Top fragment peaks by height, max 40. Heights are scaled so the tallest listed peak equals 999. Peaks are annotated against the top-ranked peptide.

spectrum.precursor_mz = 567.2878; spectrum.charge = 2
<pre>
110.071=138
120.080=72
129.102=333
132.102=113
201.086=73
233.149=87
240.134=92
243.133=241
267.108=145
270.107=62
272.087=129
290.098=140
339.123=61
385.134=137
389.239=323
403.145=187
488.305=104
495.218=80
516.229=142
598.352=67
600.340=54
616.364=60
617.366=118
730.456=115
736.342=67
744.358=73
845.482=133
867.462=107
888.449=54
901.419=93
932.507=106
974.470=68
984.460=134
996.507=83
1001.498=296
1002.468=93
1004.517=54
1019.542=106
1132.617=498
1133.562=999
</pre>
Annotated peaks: 132.102 is y1; 233.149 is y2; 867.462 is y7; 996.507 is y8; 267.108 is b2; 495.218 is b4; 901.419 is b7; 1002.468 is b8; 736.342 is b6-H2O; 984.460 is b8-H2O; 974.470 is a8; 1133.562 is precursor; 110.071 is H immonium; 120.080 is F immonium
Candidates, best first: {"HEVEKMFTL": 0.99}
Theoretical neutral mass: 1132.5587 Da
Precursor error: +2.1 ppm
Intensity explained: 38%
Backbone bonds with an ion: 5 of 8
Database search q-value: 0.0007
From protein: Vacuolar protein sorting-associated protein 33A (VPS33A, Q96AX1)
Protein's organism: Homo sapiens
Order not shown by the fragments: V3-E4, K5-F7

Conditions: Taxon: Homo sapiens. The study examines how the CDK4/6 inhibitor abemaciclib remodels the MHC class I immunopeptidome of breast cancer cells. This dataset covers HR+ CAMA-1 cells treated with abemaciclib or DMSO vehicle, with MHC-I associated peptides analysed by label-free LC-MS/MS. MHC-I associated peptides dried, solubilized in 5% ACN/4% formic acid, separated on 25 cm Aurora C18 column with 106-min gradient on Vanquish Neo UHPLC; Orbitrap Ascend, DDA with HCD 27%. Experimental condition: strain: CAMA-1; material: cell line; health: breast adenocarcinoma (HR+); treatment: abemaciclib. These peptides were analyzed without prior protease digestion. Acquisition instrument: LTQ FT.